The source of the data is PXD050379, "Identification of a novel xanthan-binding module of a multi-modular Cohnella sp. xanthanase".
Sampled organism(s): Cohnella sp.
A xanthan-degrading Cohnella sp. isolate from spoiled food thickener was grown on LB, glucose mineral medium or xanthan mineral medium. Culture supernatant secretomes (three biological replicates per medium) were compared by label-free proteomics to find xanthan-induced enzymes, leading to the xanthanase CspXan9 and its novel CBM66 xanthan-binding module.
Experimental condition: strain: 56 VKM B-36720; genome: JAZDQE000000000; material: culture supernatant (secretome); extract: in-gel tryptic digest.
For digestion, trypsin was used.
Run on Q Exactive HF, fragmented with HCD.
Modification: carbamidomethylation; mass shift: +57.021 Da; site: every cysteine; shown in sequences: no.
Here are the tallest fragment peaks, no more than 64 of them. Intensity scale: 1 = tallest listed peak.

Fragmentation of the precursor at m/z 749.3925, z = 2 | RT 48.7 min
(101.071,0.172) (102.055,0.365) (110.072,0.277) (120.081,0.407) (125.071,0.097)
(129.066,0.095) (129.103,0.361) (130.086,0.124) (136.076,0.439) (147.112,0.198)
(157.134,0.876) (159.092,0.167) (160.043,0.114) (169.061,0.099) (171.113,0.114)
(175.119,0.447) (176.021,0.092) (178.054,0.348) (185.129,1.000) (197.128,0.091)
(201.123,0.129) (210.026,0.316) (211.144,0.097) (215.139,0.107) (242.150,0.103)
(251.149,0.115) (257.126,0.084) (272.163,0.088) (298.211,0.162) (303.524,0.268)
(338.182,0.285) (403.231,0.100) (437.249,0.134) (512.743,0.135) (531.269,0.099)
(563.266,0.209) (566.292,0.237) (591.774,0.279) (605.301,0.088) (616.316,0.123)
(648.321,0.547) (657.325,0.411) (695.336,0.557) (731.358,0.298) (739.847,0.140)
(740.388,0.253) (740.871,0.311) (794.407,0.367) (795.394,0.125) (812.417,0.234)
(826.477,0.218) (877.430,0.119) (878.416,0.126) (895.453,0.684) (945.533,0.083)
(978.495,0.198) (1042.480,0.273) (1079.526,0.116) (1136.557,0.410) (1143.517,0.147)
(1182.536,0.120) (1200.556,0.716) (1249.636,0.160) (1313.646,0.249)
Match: AILGTM[+15.9949]TVEEVYR (confidence 99%)
Calculated monoisotopic mass: 1496.7545 Da
Share of listed intensity explained: 66%
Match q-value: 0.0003
Measured neutral mass: 1496.770 Da
Stretches of unproven order: A1-I2
What each peak is:
imm E	102.055
imm Y	136.076
a2	157.134
int LG	171.113
y1	175.119
b2	185.129
int TV	201.123
int LGT	272.163
b3	298.211
y2	338.182
y3	437.249
y8-H2O++	512.743
y9-H2O++	563.266
y4	566.292
y10-H2O++	591.774
y11-H2O++	648.321
y11++	657.325
y5	695.336
precursor-H2O++	740.388
precursor-NH3++	740.871
y6	794.407
y7-H2O	877.430
y7-NH3	878.416
y7	895.453
y8-CH4SO	978.495
y8	1042.480
y10-CH4SO	1136.557
y9	1143.517
y10-H2O	1182.536
y10	1200.556
y11-CH4SO	1249.636
y11	1313.646